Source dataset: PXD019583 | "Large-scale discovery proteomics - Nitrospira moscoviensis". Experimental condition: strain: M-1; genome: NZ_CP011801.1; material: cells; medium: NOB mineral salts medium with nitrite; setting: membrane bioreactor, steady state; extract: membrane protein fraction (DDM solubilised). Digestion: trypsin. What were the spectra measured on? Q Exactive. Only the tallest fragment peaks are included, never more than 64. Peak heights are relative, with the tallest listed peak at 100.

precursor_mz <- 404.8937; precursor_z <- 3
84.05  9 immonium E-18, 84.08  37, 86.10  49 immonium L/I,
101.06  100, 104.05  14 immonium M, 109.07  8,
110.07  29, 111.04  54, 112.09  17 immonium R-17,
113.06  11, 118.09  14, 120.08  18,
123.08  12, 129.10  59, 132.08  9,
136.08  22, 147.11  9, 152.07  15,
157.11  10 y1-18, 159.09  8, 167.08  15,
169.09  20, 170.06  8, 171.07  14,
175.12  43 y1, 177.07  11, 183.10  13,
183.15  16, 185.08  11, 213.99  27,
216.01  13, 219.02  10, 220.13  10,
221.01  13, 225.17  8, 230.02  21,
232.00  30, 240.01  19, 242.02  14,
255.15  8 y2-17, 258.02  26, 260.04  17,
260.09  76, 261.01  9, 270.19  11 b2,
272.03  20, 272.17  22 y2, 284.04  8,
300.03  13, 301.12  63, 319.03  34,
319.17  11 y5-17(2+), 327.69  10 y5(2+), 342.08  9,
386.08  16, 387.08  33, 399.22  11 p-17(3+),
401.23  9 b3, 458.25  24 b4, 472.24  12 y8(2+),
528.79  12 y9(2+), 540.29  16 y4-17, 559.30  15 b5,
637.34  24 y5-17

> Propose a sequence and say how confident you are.
RIMGTPERPR
Probability: 99%

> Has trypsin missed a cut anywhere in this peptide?
No cut occurred after R1, so the count is 1.

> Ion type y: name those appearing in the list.
y1, y2, y5, y8 and y9.

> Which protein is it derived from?
Large ribosomal subunit protein uL18 (rplR, A0A0K2G9N2), residues 20 to 29.